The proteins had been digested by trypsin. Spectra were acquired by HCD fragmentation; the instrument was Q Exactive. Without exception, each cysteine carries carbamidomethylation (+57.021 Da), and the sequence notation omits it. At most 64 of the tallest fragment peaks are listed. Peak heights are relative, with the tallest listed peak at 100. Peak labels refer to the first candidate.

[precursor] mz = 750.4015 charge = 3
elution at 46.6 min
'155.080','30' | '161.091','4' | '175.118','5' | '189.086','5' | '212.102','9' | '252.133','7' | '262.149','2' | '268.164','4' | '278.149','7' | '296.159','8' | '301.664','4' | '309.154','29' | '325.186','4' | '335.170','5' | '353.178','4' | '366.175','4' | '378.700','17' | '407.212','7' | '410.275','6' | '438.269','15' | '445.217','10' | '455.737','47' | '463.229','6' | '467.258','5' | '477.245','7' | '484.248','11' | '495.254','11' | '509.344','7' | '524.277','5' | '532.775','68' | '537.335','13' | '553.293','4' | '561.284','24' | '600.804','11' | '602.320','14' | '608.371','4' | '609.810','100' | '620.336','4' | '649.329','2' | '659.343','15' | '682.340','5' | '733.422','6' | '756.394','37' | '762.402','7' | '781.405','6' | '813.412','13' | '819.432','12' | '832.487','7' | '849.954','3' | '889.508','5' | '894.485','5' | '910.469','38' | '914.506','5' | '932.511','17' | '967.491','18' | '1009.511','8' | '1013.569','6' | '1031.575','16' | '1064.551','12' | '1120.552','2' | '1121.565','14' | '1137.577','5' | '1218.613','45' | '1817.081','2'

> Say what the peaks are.
GP internal 155.080
y1 175.118
GPG internal 212.102
GPP internal 252.133
y2 262.149
PGL internal 268.164
PPT-H2O internal 278.149
PPT internal 296.159
y6++ 301.664
PGPG internal 309.154
PGLG internal 325.186
GPPT internal 353.178
y8++ 378.700
y9++ 407.212
PGLGL internal 438.269
y10++ 455.737
PGPGPG internal 463.229
a6 467.258
b6-H2O 477.245
y11++ 484.248
b6 495.254
y12++ 532.775
PGLGLV internal 537.335
y13++ 561.284
y14-H2O++ 600.804
y6 602.320
y14++ 609.810
b8 649.329
y7 659.343
y8 756.394
b9 762.402
y9 813.412
b10 819.432
y10 910.469
b11-H2O 914.506
b11 932.511
y11 967.491
b12-H2O 1013.569
b12 1031.575
y12 1064.551
y13 1121.565
y14 1218.613

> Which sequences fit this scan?
1) AAGPPTPGLGLVPGPGPGPGPGSVSR, 0.99

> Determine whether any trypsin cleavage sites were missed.
No missed sites.

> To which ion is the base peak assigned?
The signal at m/z 609.810 is annotated y14++: the last 14 residues (PGPGPGPGPGSVSR), charge 2+.

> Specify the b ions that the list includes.
b6, b8, b9, b10, b11 and b12.

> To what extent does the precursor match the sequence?
Since the calculated m/z is 750.4061, the error works out to -6.1 ppm.